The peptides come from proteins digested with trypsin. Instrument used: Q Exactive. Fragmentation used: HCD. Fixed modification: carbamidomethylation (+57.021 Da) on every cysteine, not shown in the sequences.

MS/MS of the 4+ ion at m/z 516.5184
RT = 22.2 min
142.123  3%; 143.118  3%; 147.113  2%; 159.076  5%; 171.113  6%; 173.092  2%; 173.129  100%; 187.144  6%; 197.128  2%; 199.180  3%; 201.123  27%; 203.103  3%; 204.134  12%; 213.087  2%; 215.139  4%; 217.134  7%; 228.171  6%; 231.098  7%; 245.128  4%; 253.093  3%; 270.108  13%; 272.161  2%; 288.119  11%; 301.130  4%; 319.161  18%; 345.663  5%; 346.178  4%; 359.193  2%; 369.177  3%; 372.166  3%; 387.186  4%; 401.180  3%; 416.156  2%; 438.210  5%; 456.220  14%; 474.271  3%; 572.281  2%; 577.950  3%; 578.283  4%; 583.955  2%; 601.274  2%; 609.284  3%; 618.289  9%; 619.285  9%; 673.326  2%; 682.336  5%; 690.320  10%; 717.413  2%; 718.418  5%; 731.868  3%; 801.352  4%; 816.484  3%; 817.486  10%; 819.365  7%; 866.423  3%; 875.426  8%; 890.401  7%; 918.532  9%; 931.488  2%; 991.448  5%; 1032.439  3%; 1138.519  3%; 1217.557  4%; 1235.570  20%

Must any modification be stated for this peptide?
Yes, as follows: deamidation on N17.

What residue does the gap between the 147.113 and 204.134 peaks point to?
A residue mass of 57.021, that of glycine (G), matches the observed gap of 57.021.

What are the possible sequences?
SLIGTEVKPFTAEAYHN[Deamidated]GK
Match probability: 99%

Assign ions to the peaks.
147.11 → y1
204.13 → y2
319.16 → y3
456.22 → y4
619.29 → y5
690.32 → y6
345.66 → y6^2
819.37 → y7
890.40 → y8
991.45 → y9
1138.52 → y10
1235.57 → y11
618.29 → y11^2
682.34 → y12^2
731.87 → y13^2
875.43 → y16^2
583.96 → y16^3
201.12 → b2
438.21 → y4-H2O
801.35 → y7-H2O
401.18 → y7-H2O^2
1217.56 → y11-H2O
609.28 → y11-H2O^2
673.33 → y12-H2O^2
866.42 → y16-H2O^2
173.13 → a2
143.12 → IG-CO internal
159.08 → GT internal
171.11 → IG internal
173.09 → TA internal
203.10 → TE-CO internal
213.09 → TE-H2O internal
217.13 → PF-CO internal
228.17 → VK internal
231.10 → TE internal
245.13 → PF internal
253.09 → HN[Deamidated] internal
270.11 → GTE-H2O internal
272.16 → IGT internal
288.12 → GTE internal
301.13 → YH internal
346.18 → PFT internal
372.17 → AYH internal
387.19 → GTEV internal
416.16 → YHN[Deamidated] internal
474.27 → KPFT internal

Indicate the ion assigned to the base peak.
The ion at m/z 173.129 is a2, corresponding to the first 2 residues (SL), charge 1+, minus CO.

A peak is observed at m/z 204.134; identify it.
m/z 204.134, ion y2, the last 2 residues (GK), charge 1+.

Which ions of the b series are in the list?
b2.